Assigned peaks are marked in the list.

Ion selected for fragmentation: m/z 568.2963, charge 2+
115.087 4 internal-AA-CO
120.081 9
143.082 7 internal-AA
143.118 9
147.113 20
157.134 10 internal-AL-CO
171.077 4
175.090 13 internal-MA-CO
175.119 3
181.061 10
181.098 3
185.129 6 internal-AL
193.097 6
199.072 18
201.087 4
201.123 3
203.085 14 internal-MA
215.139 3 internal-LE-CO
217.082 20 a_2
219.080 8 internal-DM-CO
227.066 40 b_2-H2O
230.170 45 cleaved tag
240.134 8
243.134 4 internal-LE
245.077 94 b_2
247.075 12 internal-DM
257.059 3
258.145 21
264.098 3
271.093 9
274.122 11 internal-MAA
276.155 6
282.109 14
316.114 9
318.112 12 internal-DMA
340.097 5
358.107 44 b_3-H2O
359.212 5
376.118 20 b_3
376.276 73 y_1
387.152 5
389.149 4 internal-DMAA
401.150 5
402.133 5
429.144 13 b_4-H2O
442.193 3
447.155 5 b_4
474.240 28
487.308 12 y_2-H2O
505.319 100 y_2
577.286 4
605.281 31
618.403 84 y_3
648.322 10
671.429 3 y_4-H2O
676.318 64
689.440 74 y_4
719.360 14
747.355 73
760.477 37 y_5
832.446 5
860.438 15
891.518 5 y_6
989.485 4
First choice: EDMAALEK(+229.16)
Conf.: firm
PTMs: a TMT 6/10/11-plex tag on K8
Chemical formula: C45[13C]4H83N10[15N]O17S
Explained intensity: 64%
Bond coverage: 6 of 7
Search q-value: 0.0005
Neutral mass: 1134.578 Da
Order not fixed by the main ion series: E1-D2

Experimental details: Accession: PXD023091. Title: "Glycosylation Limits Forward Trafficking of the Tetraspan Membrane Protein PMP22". Taxonomy: Homo sapiens. Sample details: strain: HEK293; material: cell lysate; treatment: anti-myc co-immunoprecipitation (PMP22 bait); extract: anti-myc immunoprecipitate; method: TMT 6-plex, MudPIT LC-MS/MS. Proteolysis was carried out with trypsin. Dissociation method: HCD.